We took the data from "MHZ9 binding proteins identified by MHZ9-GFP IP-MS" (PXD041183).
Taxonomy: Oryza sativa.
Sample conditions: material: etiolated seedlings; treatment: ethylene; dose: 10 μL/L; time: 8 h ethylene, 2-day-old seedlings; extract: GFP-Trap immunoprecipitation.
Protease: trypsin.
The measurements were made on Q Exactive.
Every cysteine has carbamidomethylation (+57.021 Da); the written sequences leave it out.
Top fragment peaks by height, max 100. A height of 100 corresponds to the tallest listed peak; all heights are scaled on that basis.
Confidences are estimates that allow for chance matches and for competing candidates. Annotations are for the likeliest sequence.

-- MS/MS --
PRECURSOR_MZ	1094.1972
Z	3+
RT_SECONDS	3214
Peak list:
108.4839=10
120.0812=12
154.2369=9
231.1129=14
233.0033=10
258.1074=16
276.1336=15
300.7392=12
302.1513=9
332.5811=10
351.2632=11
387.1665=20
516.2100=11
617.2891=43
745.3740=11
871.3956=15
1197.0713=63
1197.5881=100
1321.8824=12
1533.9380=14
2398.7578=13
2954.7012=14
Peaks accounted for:
120.0812 → imm F
258.1074 → QE internal
276.1336 → b2
302.1513 → PGF internal
387.1665 → b3-NH3
516.2100 → b4-NH3
617.2891 → y5
745.3740 → y6
871.3956 → b7-NH3
1197.0713 → y21++
Proposed peptide: QFQEQNLPGFLFSLSNELANEEKPEESR
Certainty: 60%